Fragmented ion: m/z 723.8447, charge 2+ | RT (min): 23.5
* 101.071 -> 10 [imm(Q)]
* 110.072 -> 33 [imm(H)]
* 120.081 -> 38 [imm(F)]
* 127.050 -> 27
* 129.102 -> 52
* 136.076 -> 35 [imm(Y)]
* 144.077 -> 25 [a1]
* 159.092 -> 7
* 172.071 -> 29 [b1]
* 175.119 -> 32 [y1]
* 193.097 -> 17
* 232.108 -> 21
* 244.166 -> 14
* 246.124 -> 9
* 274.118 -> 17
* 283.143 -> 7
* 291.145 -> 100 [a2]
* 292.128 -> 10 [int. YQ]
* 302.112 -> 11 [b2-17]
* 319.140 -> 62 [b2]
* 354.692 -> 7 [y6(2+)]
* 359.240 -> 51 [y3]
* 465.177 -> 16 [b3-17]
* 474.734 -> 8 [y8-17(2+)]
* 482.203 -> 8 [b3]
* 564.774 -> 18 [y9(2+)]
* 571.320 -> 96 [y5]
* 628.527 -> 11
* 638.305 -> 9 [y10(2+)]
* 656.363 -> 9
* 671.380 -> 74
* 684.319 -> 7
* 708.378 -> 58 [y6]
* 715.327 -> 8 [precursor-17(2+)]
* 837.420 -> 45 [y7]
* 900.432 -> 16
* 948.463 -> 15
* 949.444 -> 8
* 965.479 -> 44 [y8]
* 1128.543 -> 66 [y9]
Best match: (cam)-NFYQEHPDLAR (likely)
Neutral mass: 1445.675 Da

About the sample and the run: Sample species: Homo sapiens. Sample details: strain: HEK293T; material: cells; treatment: paclitaxel (mitotic arrest); time: mitosis; medium: DMEM with 10% fetal bovine serum; extract: anti-FLAG immunoprecipitation, in-gel digest. Digestion: trypsin. How were the spectra acquired? On Q Exactive HF, using HCD.